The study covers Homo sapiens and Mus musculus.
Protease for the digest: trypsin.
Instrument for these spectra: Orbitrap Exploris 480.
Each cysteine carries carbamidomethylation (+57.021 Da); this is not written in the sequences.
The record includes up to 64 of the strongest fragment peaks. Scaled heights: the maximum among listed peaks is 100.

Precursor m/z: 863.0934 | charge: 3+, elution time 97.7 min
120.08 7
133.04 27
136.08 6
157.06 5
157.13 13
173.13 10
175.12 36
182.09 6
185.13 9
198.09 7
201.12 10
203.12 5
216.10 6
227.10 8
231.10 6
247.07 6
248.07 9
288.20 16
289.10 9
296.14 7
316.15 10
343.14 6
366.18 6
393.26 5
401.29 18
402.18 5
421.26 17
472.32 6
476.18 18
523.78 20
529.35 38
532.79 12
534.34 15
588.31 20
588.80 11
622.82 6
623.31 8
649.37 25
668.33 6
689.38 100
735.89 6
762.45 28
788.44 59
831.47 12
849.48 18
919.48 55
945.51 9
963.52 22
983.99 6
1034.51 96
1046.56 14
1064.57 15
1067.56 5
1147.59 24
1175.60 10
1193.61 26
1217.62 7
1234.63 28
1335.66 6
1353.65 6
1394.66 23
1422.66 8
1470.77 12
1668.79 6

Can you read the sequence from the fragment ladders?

The precursor ion at m/z 863.0934 carries charge 3+, so its neutral mass is 2586.258 Da.

The y series is read from the C-terminus and starts from water plus a proton (19.018):
y1 175.12: +156.10 = R
y2 288.20: +113.08 = L/I
y3 401.29: +113.09 = L/I
y4 472.32: +71.03 = A
y5 529.35: +57.03 = G
y6 689.38: +160.03 = C(+57.02)
y7 788.44: +99.06 = V
y8 919.48: +131.04 = M
y9 1034.51: +115.03 = D
y10 1147.59: +113.08 = L/I
y11 1234.63: +87.04 = S
y12 1394.66: +160.03 = C(+57.02)
Last y ion to whole peptide (MH+): 1192.61 = a gap of unknown composition

Start at 1.007 (a proton) and follow the b series from the N-terminus:
b2 185.13: +184.12 = a gap (could be A + L/I, in either order)
b4 421.26: +236.13 = a gap (could be H + V, in either order)
b5 534.34: +113.08 = L/I
b6 649.37: +115.03 = D
b7 762.45: +113.08 = L/I
b8 849.48: +87.03 = S
b9 963.52: +114.04 = N
b10 1064.57: +101.05 = T
b11 1193.61: +129.04 = E
b12 1353.65: +160.04 = C(+57.02)
b 1668.79: +315.14 = a gap (could be E + W, in either order)

So far the sequence reads [184.12][236.13]LDLSNTECSLDMVCGALLR, with masses in place of the unread parts. L stands for leucine or isoleucine, which have the same mass.

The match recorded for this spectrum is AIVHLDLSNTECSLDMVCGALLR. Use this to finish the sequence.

Gap 184.12 -> AI (184.121)
Gap 236.13 -> VH (236.127)
Total: 2586.260 Da calculated, 2586.258 Da from the precursor.

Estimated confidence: 99%
Fragment annotation: 689.38 is y6, 1034.51 is y9, 788.44 is y7, 919.48 is y8, 529.35 is y5, 175.12 is y1, 762.45 is b7, 1234.63 is y11, 133.04 is immonium C(cam), 1193.61 is b11, 649.37 is b6, 1147.59 is y10, 1394.66 is y12, 963.52 is b9, 523.78 is b10-H2O^2+, 588.31 is b11-H2O^2+, 849.48 is b8, 476.18 is internal CSLD, 401.29 is y3, 421.26 is b4, 288.20 is y2, 534.34 is b5, 1064.57 is b10, 1046.56 is b10-H2O, 157.13 is a2, 831.47 is b8-H2O, 532.79 is b10^2+, 588.80 is b11-NH3^2+, 316.15 is internal DLS, 173.13 is internal LS-CO, 1175.60 is b11-H2O, 201.12 is internal LS, 945.51 is b9-H2O, 248.07 is internal CS, 185.13 is b2, 289.10 is internal CGA, 1422.66 is b13-H2O, 198.09 is internal NT-H2O, 216.10 is internal NT, 472.32 is y4, 1353.65 is b12, 231.10 is internal TE, 247.07 is internal DM, 668.33 is b12-H2O^2+, 366.18 is internal HLD, 1668.79 is b15, 402.18 is internal CGAL, 393.26 is a4